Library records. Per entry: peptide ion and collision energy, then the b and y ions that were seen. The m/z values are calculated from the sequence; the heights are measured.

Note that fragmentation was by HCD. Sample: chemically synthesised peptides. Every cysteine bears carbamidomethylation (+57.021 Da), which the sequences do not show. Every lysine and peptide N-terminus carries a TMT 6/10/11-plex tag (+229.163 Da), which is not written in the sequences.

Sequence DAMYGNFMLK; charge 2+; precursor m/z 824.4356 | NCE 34
345.197 (55) "b1",
376.276 (100) "y1",
416.234 (47) "b2",
489.360 (40) "y2",
547.275 (66) "b3",
620.400 (26) "y3",
710.338 (31) "b4",
767.360 (17) "b5",
767.469 (14) "y4",
938.533 (40) "y6",
1028.471 (23) "b7",
1101.596 (33) "y7",
1159.511 (41) "b8",
1232.637 (13) "y8",
1272.595 (20) "b9",
1303.674 (31) "y9"

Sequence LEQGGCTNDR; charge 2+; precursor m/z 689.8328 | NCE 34
175.119 (100) "y1",
290.146 (5) "y2",
343.254 (42) "b1",
404.189 (4) "y3",
472.297 (48) "b2",
600.355 (23) "b3",
657.377 (14) "b4",
714.398 (23) "b5",
722.289 (4) "y6",
779.310 (18) "y7",
874.429 (20) "b6",
907.369 (34) "y8",
975.477 (13) "b7",
1036.411 (31) "y9",
1089.520 (7) "b8",
1204.547 (67) "b9"

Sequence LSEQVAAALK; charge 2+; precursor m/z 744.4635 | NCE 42
343.254 (4) "b1",
376.276 (94) "y1",
430.286 (39) "b2",
489.360 (42) "y2",
559.329 (81) "b3",
631.434 (36) "y4",
687.387 (100) "b4",
702.471 (45) "y5",
786.456 (45) "b5",
801.540 (17) "y6",
857.493 (43) "b6",
928.530 (33) "b7",
999.567 (19) "b8",
1058.641 (6) "y8",
1112.651 (5) "b9"

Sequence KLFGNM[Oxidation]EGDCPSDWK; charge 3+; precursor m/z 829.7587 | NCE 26
376.276 (20) "y1",
424.294 (10) "b3++",
431.237 (30) "y5++",
509.826 (10) "b5++",
511.252 (20) "y6++",
562.355 (80) "y2",
583.344 (10) "b6++",
647.865 (30) "b7++",
676.376 (10) "b8++",
677.382 (20) "y3",
733.889 (100) "b9++",
764.414 (10) "y4",
813.905 (90) "b10++",
861.467 (70) "y5",
963.461 (40) "b13++",
1021.497 (30) "y6"